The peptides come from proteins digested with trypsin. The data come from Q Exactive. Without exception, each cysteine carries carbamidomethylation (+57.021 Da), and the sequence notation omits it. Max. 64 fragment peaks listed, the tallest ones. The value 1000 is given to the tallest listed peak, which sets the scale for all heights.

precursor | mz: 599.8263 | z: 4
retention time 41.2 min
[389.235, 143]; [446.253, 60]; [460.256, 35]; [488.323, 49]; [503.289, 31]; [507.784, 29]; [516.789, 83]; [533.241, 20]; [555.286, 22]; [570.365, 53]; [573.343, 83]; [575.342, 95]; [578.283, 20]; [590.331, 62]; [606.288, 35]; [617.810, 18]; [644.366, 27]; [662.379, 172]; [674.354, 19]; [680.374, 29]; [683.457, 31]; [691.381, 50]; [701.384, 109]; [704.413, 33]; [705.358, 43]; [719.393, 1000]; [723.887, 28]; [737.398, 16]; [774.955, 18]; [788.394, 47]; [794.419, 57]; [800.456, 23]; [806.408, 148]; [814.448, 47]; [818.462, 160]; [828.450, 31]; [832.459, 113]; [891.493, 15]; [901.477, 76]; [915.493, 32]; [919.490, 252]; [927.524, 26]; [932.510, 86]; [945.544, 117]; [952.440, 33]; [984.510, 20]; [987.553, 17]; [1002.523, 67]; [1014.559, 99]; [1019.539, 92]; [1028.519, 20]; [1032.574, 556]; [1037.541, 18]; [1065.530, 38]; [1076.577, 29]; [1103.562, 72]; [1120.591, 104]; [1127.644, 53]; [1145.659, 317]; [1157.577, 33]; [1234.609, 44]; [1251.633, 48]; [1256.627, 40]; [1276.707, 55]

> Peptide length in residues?
It has 22 residues.

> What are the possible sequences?
TVDFKNTLLIMTSNVGSSVIEK [firm, 99%]

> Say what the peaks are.
| m/z | ion |
|---|---|
| 389.24 | y3 +IEK |
| 575.34 | y5 +SV |
| 662.38 | y6 +S |
| 719.39 | y7 +G |
| 818.46 | y8 +V |
| 932.51 | y9 +N |
| 1019.54 | y10 +S |
| 1120.59 | y11 +T |
| 1251.63 | y12 +M |
| 705.36 | b6 |
| 806.41 | b7 +T |
| 919.49 | b8 +L |
| 460.26 | b8^2 |
| 1032.57 | b9 +L |
| 516.79 | b9^2 |
| 1145.66 | b10 +I |
| 573.34 | b10^2 |
| 1276.71 | b11 +M |
| 644.37 | y6-H2O |
| 701.38 | y7-H2O |
| 800.46 | y8-H2O |
| 915.49 | y9-NH3 |
| 1002.52 | y10-NH3 |
| 1103.56 | y11-NH3 |
| 1234.61 | y12-NH3 |
| 617.81 | y12-NH3^2 |
| 674.35 | y13-NH3^2 |
| 788.39 | b7-H2O |
| 901.48 | b8-H2O |
| 1014.56 | b9-H2O |
| 507.78 | b9-H2O^2 |
| 1127.64 | b10-H2O |
| 680.37 | b12-H2O^2 |
| 723.89 | b13-H2O^2 |
| 891.49 | a8 |